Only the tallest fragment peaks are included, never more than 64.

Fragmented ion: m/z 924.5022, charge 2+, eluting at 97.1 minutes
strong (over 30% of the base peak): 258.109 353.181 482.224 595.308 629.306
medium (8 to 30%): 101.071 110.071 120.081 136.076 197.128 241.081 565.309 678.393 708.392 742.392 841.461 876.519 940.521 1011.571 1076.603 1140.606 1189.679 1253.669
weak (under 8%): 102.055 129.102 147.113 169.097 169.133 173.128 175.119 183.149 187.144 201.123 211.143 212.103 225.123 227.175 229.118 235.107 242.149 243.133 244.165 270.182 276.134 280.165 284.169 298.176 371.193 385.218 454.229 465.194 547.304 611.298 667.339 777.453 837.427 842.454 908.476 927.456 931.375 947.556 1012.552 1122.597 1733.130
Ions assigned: 101.071: imm. Q, 102.055: imm. E, 110.071: imm. H, 129.102: y1-H2O, 147.113: y1, 183.149: LP-CO internal, 197.128: a2, 211.143: LP internal, 225.123: b2, 227.175: LI internal, 242.149: IQ internal, 243.133: EL internal, 258.109: QE internal, 270.182: AVV internal, 284.169: y2, 353.181: b3, 371.193: IQE internal, 385.218: y3, 454.229: a4, 465.194: b4-NH3, 482.224: b4, 565.309: y5-CH4SO, 595.308: b5, 611.298: y5-H2O, 629.306: y5, 678.393: y6-CH4SO, 708.392: b6, 742.392: y6, 837.427: b7, 841.461: y7, 908.476: b8, 940.521: y8, 1011.571: y9, 1076.603: y10-CH4SO, 1122.597: y10-H2O, 1140.606: y10
Sequence: [Gln->pyro-Glu]-QIQELIEAVVLPM[Oxidation]THK
Reliability: 99%
Chemical formula: C83H138N20O25S
Theoretical neutral mass: 1846.9863 Da
Error: +1.9 ppm
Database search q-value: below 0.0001
Species: Drosophila melanogaster
Precursor neutral mass: 1846.990 Da
Stretches of unproven order: Q1-I2, P12-M13

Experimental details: Sample organism: Drosophila melanogaster. The enzyme used for digestion was trypsin. Instrument used: Q Exactive. Fragmentation used: HCD.